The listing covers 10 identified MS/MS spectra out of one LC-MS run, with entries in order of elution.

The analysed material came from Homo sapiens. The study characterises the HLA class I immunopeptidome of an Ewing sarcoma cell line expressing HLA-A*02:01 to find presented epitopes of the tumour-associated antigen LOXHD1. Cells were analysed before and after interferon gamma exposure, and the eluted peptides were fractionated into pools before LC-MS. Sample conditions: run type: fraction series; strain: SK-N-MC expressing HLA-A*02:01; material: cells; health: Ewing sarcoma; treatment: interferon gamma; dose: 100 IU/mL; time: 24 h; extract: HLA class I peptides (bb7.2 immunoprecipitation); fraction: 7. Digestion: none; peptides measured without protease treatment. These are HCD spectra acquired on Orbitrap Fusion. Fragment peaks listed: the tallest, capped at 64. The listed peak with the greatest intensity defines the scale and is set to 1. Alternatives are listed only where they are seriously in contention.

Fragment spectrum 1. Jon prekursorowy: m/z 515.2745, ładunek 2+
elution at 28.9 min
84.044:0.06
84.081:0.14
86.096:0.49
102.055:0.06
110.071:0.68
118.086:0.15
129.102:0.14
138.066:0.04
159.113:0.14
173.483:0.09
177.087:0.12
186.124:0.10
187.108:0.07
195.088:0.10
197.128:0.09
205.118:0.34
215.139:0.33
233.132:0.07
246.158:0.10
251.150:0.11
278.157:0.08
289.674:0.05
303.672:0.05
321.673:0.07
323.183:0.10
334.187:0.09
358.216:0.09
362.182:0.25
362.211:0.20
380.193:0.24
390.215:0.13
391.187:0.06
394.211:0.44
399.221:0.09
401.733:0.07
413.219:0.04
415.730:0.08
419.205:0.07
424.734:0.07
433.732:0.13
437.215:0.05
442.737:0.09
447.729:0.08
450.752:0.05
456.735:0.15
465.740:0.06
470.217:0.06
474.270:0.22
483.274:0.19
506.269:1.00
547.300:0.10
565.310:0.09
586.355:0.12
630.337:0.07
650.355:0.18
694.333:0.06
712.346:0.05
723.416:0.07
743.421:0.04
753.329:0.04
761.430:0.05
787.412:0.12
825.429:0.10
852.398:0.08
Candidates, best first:
1) ELHGKM[Oxidation]ISV [0.99]
Theoretical neutral mass: 1028.5325 Da
Labelled peaks: 84.044 immonium E-18, 84.081 immonium K-17, 86.096 immonium L/I, 102.055 a1, 110.071 immonium H, 118.086 y1, 186.124 GK internal, 187.108 y2-18, 195.088 HG internal, 205.118 y2, 215.139 a2, 251.150 LH internal, 323.183 HGK internal, 362.182 b3-18, 362.211 y7-64^2+, 380.193 b3, 394.211 y7^2+, 413.219 b7^2+, 419.205 b4-18, 437.215 b4, 447.729 b8-18^2+, 450.752 y8^2+, 456.735 b8^2+, 470.217 HGKM[Oxidation] internal, 483.274 p-64^2+, 506.269 p-18^2+, 547.300 b5-18, 565.310 b5, 586.355 y6-64, 650.355 y6, 694.333 b6-18, 712.346 b6, 723.416 y7-64, 761.430 b7-64, 787.412 y7, 825.429 b7

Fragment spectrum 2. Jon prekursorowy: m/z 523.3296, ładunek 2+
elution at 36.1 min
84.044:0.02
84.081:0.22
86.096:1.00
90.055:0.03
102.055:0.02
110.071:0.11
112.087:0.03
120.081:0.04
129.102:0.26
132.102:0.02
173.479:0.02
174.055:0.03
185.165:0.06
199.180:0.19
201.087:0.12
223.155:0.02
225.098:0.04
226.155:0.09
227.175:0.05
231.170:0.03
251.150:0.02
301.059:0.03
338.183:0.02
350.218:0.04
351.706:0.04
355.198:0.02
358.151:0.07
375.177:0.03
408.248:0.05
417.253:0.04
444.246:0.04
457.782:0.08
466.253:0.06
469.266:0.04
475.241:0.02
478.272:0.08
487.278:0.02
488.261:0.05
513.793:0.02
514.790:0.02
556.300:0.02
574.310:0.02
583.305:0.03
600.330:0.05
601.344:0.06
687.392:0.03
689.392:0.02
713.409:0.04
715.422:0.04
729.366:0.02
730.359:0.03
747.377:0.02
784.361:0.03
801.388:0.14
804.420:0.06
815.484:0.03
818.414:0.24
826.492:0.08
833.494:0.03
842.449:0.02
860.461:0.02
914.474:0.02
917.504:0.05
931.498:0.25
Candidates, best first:
1) VIHSHIKVI [0.95]
Theoretical neutral mass: 1044.6444 Da
Labelled peaks: 84.081 immonium K-17, 86.096 immonium L/I, 110.071 immonium H, 132.102 y1, 185.165 a2, 231.170 y2, 338.183 IHS internal, 350.218 b3, 408.248 b7^2+, 417.253 y7^2+, 457.782 b8^2+, 475.241 IHSH internal, 556.300 b5-18, 574.310 b5, 687.392 b6, 815.484 b7, 833.494 y7

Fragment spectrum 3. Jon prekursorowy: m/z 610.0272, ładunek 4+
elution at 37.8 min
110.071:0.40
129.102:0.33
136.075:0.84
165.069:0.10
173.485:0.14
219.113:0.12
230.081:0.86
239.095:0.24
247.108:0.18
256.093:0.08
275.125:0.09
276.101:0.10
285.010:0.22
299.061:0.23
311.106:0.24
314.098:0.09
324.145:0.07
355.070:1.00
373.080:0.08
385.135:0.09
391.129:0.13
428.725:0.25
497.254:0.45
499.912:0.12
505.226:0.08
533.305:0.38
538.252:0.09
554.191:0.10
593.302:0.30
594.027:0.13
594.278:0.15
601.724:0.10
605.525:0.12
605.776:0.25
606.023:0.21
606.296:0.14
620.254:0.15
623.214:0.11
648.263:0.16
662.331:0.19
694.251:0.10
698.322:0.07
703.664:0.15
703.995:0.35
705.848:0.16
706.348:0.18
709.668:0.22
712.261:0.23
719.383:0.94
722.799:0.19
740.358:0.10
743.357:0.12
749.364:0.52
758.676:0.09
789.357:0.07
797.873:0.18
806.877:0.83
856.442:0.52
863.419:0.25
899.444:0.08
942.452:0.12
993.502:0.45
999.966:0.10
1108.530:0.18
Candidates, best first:
1) YM[Oxidation]QDSAIDSSSKDHHWSRGTL [0.99]
Theoretical neutral mass: 2436.0764 Da
Labelled peaks: 110.071 immonium H, 136.075 immonium Y, 247.108 b2-64, 275.125 HH internal, 276.101 M[Oxidation]Q internal, 311.106 b2, 324.145 HW internal, 391.129 M[Oxidation]QD internal, 428.725 y7^2+, 497.254 y8^2+, 499.912 y13^3+, 533.305 y5, 538.252 y14^3+, 554.191 b4, 594.027 p-64^4+, 594.278 p-64^4+ isotope, 605.525 p-18^4+, 605.776 p-18^4+ isotope, 606.023 p-18^4+ 2nd isotope, 623.214 b5-18, 648.263 b6-64, 662.331 y11^2+, 694.251 b6-18, 705.848 y12^2+, 706.348 y12^2+ isotope, 709.668 y19^3+, 712.261 b6, 719.383 y6, 722.799 b13^2+, 740.358 y13-18^2+, 749.364 y13^2+, 758.676 y20^3+, 797.873 y14-18^2+, 806.877 y14^2+, 856.442 y7, 863.419 y15^2+, 942.452 y17^2+, 993.502 y8, 999.966 y18^2+, 1108.530 y9

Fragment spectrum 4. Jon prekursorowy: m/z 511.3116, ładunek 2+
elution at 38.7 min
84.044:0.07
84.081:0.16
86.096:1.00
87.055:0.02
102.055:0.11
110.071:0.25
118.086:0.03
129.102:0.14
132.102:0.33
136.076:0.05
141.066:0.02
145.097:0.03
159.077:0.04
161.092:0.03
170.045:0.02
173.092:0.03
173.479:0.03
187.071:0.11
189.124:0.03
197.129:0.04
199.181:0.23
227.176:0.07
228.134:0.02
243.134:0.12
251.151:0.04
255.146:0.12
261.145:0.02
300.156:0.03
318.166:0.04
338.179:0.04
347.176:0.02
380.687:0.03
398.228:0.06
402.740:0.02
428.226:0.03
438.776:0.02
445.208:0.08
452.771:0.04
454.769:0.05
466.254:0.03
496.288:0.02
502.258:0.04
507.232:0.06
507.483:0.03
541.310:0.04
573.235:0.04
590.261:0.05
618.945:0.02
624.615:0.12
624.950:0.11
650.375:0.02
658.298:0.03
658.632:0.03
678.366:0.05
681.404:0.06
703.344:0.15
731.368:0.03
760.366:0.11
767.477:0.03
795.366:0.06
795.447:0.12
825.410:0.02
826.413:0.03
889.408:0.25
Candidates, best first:
1) LLNGKQIHV [0.99]
Theoretical neutral mass: 1020.6080 Da
Labelled peaks: 84.044 immonium Q-17, 84.081 immonium K-17, 86.096 immonium L/I, 87.055 immonium N, 110.071 immonium H, 118.086 y1, 199.181 a2, 227.176 b2, 255.146 y2, 398.228 y7^2+, 428.226 NGKQ internal, 452.771 b8^2+, 454.769 y8^2+, 496.288 y4, 681.404 y6, 767.477 b7, 795.447 y7

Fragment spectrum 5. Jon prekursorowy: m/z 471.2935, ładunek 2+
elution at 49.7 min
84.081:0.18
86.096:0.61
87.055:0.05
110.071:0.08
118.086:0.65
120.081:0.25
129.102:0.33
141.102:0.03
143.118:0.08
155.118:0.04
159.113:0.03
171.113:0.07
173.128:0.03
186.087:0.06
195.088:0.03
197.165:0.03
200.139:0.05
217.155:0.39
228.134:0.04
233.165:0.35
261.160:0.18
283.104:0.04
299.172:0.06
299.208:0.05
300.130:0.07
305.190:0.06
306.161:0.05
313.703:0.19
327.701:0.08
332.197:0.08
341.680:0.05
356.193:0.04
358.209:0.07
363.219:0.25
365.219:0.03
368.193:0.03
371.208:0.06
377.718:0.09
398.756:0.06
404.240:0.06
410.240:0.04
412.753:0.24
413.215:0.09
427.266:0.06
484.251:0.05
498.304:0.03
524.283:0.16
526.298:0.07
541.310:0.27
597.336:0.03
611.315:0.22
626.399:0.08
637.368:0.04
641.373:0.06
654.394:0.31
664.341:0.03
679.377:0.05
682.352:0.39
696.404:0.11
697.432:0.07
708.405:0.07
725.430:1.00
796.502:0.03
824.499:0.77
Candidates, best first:
1) KLGQNIAVV [0.99]
Theoretical neutral mass: 940.5706 Da
Labelled peaks: 84.081 immonium K-17, 86.096 immonium L/I, 87.055 immonium N, 118.086 y1, 143.118 LG-28 internal, 171.113 LG internal, 186.087 GQ internal, 200.139 NI-28 internal, 217.155 y2, 228.134 NI internal, 299.172 LGQ internal, 299.208 b3, 300.130 GQN internal, 327.701 b6^2+, 356.193 QNI internal, 363.219 b7^2+, 404.240 b8-17^2+, 410.240 b4-17, 412.753 b8^2+, 413.215 LGQN internal, 427.266 b4, 524.283 b5-17, 541.310 b5, 626.399 a6, 637.368 b6-17, 654.394 b6, 697.432 a7, 708.405 b7-17, 725.430 b7, 796.502 a8, 824.499 b8

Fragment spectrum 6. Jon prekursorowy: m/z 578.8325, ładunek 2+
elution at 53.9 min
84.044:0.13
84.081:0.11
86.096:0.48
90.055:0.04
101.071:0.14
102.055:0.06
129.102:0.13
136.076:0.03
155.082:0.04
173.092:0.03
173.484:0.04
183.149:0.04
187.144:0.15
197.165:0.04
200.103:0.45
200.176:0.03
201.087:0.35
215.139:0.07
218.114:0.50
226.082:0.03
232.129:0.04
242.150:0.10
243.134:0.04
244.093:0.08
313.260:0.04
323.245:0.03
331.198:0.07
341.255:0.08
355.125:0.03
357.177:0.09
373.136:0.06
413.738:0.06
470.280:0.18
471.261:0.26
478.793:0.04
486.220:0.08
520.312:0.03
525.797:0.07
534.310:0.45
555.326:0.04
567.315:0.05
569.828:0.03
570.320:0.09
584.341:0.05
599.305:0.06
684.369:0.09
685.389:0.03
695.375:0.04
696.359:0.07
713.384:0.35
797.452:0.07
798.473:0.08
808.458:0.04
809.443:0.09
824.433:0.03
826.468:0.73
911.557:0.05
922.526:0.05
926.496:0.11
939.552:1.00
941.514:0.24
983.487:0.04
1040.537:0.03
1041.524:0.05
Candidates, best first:
1) KVIENELIQA [0.99]
Theoretical neutral mass: 1155.6499 Da
Labelled peaks: 84.044 immonium E-18, 84.081 immonium K-17, 86.096 immonium L/I, 90.055 y1, 101.071 immonium Q, 102.055 immonium E, 200.103 y2-18, 200.176 a2, 201.087 y2-17, 215.139 IE-28 internal, 218.114 y2, 226.082 EN-18 internal, 242.150 IQ internal, 243.134 IE internal, 244.093 EN internal, 313.260 a3, 323.245 b3-18, 331.198 y3, 341.255 b3, 355.125 ENE-18 internal, 357.177 IEN internal, 373.136 ENE internal, 413.738 b7^2+, 470.280 b8^2+, 486.220 IENE internal, 525.797 b9-17^2+, 534.310 b9^2+, 567.315 b5-17, 569.828 p-18^2+, 570.320 p-17^2+, 584.341 b5, 685.389 a6, 695.375 b6-18, 696.359 b6-17, 713.384 b6, 798.473 a7, 808.458 b7-18, 809.443 b7-17, 826.468 b7, 911.557 a8, 922.526 b8-17, 939.552 b8
Apparently also in the isolation window: RVVAEELENV, charge 2, m/z 579.31; its peaks: 232.129 y2, 555.326 b5, 684.369 b6, 797.452 b7, 926.496 b8, 1040.537 b9

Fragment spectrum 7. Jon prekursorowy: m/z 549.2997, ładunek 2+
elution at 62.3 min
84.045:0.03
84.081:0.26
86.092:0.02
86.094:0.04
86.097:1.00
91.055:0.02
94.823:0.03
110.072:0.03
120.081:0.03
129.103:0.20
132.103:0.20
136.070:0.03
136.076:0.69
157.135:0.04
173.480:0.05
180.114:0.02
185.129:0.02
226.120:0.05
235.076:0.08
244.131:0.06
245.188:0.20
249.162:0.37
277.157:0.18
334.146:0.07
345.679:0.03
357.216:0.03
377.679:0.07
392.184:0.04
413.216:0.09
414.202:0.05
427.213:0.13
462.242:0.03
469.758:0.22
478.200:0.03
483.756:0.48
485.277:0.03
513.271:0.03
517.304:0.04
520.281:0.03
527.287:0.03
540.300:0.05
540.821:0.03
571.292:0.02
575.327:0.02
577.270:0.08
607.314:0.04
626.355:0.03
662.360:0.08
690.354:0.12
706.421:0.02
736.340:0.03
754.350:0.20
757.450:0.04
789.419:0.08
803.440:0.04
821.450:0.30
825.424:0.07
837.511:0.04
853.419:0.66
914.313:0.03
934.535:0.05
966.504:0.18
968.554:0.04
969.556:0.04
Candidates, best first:
1) YLDKSM[Oxidation]VLL [0.99]
Theoretical neutral mass: 1096.5838 Da
Labelled peaks: 84.081 immonium K-17, 86.097 immonium L/I, 132.103 y1, 136.076 immonium Y, 235.076 SM[Oxidation] internal, 244.131 DK internal, 245.188 y2, 249.162 a2, 277.157 b2, 334.146 SM[Oxidation]V internal, 357.216 LDK internal, 377.679 b6^2+, 392.184 b3, 427.213 b7^2+, 462.242 KSM[Oxidation]V internal, 478.200 DKSM[Oxidation] internal, 483.756 b8^2+, 517.304 p-64^2+, 520.281 b4, 540.300 p-18^2+, 607.314 b5, 690.354 b6-64, 706.421 y6, 736.340 b6-18, 754.350 b6, 757.450 y7-64, 789.419 b7-64, 803.440 y7-18, 821.450 y7, 825.424 a7, 853.419 b7, 934.535 y8, 966.504 b8

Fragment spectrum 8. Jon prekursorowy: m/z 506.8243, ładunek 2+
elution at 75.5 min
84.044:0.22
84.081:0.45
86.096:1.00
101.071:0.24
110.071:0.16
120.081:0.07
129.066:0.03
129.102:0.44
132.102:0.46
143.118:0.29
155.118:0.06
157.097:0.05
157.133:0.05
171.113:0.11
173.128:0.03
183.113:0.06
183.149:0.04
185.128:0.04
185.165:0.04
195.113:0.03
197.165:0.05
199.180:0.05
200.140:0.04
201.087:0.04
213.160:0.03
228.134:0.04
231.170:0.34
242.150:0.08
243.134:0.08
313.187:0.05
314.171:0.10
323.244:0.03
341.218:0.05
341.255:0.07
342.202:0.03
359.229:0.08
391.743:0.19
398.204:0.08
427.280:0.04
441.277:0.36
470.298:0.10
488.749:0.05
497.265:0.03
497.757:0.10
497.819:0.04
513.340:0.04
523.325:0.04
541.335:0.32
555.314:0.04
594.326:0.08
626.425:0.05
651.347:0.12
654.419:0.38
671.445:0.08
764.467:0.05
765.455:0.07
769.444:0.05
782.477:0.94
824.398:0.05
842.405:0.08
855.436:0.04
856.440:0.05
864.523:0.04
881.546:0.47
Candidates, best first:
1) KVLEALQVL [0.99]
Theoretical neutral mass: 1011.6328 Da
Labelled peaks: 84.044 immonium E-18, 84.081 immonium K-17, 86.096 immonium L/I, 101.071 immonium Q, 132.102 y1, 157.133 AL-28 internal, 185.128 AL internal, 200.140 QV-28 internal, 201.087 EA internal, 213.160 y2-18, 228.134 QV internal, 231.170 y2, 242.150 LQ internal, 243.134 LE internal, 313.187 ALQ internal, 314.171 LEA internal, 323.244 b3-18, 341.218 y3-18, 341.255 b3, 342.202 y3-17, 359.229 y3, 391.743 b7^2+, 441.277 b8^2+, 470.298 b4, 497.819 p-18^2+, 513.340 a5, 523.325 b5-18, 541.335 b5, 626.425 a6, 654.419 b6, 764.467 b7-18, 765.455 b7-17, 782.477 b7, 864.523 b8-17, 881.546 b8

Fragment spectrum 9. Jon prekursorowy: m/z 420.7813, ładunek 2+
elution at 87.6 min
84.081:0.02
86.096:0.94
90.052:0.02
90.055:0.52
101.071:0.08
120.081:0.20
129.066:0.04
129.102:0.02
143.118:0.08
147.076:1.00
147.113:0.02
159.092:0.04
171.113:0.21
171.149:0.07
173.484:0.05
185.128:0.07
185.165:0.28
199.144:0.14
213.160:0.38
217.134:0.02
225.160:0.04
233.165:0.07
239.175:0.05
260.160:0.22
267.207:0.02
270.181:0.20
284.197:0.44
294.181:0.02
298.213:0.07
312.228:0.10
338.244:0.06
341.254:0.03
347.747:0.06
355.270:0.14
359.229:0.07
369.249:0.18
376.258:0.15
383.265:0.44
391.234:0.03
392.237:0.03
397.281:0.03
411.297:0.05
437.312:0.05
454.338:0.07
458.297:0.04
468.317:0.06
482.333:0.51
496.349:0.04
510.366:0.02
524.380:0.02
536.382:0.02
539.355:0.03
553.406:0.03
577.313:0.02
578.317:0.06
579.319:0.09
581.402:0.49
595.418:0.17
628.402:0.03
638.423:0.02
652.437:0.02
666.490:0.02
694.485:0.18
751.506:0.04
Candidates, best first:
1) VLAVVVIGA [0.99]
Theoretical neutral mass: 839.5480 Da
Labelled peaks: 86.096 immonium L/I, 90.055 y1, 129.066 y2-18, 143.118 AV-28 internal, 147.076 y2, 171.113 AV internal, 171.149 VV-28 internal, 185.128 LA internal, 185.165 a2, 199.144 VV internal, 213.160 b2, 260.160 y3, 270.181 AVV internal, 284.197 b3, 298.213 VVV internal, 312.228 VVI internal, 355.270 a4, 359.229 y4, 369.249 AVVV internal, 383.265 b4, 411.297 VVVI internal, 454.338 a5, 458.297 y5, 482.333 b5, 553.406 a6, 581.402 b6, 628.402 y7, 666.490 a7, 694.485 b7, 751.506 b8

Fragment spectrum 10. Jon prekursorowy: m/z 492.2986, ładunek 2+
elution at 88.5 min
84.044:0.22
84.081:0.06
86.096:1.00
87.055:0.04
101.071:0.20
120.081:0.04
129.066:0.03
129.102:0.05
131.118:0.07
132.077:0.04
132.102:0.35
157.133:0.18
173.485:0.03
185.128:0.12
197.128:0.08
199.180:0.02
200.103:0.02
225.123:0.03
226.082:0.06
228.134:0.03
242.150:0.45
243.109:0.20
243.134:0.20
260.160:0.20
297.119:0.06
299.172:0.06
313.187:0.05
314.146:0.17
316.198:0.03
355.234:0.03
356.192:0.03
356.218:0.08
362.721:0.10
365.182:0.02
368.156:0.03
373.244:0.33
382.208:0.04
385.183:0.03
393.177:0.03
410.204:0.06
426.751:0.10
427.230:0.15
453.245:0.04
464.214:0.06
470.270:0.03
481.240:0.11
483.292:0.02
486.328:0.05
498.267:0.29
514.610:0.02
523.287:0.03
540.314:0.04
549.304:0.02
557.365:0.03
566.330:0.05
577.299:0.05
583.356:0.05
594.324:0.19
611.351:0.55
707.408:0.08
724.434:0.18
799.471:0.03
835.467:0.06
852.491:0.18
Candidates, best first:
1) ALNQAILQL [0.99]
Theoretical neutral mass: 982.5811 Da
Labelled peaks: 84.044 immonium Q-17, 86.096 immonium L/I, 87.055 immonium N, 101.071 immonium Q, 132.102 y1, 157.133 a2, 185.128 b2, 200.103 QA internal, 228.134 LN internal, 242.150 y2-18, 243.109 NQ internal, 243.134 y2-17, 260.160 y2, 299.172 b3, 313.187 QAI internal, 314.146 NQA internal, 355.234 y3-18, 356.192 LNQ internal, 356.218 y3-17, 373.244 y3, 410.204 b4-17, 427.230 b4, 470.270 a5, 481.240 b5-17, 483.292 p-18^2+, 486.328 y4, 498.267 b5, 557.365 y5, 583.356 a6, 594.324 b6-17, 611.351 b6, 707.408 b7-17, 724.434 b7, 799.471 y7, 835.467 b8-17, 852.491 b8